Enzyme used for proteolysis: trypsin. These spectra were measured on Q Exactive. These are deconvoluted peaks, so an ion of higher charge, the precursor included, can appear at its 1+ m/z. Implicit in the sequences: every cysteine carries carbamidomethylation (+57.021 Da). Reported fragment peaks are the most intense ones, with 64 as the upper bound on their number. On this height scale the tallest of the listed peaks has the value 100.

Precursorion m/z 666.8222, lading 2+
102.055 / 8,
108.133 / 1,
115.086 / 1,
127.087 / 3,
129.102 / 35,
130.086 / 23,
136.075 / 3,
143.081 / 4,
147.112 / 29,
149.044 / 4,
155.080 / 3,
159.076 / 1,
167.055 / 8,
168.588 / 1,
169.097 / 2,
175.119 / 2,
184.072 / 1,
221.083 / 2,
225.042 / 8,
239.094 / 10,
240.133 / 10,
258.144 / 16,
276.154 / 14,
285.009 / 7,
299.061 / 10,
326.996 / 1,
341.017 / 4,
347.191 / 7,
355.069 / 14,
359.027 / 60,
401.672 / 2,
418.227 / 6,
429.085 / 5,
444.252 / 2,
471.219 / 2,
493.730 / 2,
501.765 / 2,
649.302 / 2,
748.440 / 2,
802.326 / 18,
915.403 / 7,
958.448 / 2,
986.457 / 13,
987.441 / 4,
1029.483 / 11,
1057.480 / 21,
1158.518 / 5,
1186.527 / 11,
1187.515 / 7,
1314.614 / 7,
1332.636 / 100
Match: GSGEDRAEIAAEK (prob. 0.99)
Modifications: none
Formula: C53H89N17O23
Calculated monoisotopic mass: 1331.6317 Da
Error: -1.4 ppm
Cleavages seen: 7 of 12
Residues the ladder does not order: G1-E4, R6-E8
Labelled peaks: 102.055 immonium E, 129.102 y1-H2O+, 130.086 y1-NH3+, 147.112 y1+, 184.072 b3-H2O+, 258.144 y2-H2O+, 276.154 y2+, 347.191 y3+, 401.672 b8++, 418.227 y4+, 444.252 y8++, 493.730 b10++, 501.765 y9++, 802.326 b8+, 915.403 b9+, 986.457 b10+, 1057.480 b11+, 1186.527 b12+, 1332.636 precursor+